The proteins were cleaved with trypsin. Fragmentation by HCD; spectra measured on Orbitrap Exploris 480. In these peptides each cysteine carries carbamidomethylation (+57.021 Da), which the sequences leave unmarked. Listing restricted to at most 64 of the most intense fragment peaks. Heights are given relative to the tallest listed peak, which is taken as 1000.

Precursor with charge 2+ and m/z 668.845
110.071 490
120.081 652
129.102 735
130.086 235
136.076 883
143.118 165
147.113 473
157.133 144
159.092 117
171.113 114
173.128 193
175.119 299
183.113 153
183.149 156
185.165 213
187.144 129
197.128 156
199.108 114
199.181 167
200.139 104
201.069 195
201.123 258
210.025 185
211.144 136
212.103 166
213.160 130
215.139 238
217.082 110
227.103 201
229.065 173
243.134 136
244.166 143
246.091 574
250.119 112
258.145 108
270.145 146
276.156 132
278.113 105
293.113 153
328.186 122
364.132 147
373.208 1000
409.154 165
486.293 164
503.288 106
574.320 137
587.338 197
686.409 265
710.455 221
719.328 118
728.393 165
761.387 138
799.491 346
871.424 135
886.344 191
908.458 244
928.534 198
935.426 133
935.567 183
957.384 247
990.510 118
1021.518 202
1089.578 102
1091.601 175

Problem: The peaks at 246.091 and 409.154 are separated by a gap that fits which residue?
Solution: Gap 163.063: tyrosine (Y), residue mass 163.063.

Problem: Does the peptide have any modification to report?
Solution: No, none to report.

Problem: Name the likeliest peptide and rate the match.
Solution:
1) MNYEIVTLPEK (firm)

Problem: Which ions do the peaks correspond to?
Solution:
- y1-H2O, 129.102
- y1-NH3, 130.086
- imm. Y, 136.076
- y1, 147.113
- b2-NH3, 229.065
- b2, 246.091
- y2-H2O, 258.145
- y2, 276.156
- y3, 373.208
- b3, 409.154
- y4, 486.293
- y5, 587.338
- y6, 686.409
- y7, 799.491
- y8, 928.534
- y9, 1091.601

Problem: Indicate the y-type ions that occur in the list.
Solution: y1, y2, y3, y4, y5, y6, y7, y8 and y9.

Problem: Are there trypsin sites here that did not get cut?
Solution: None present.

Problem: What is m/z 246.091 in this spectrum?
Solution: That peak, m/z 246.091, is b2: the first 2 residues (MN), charge 1+.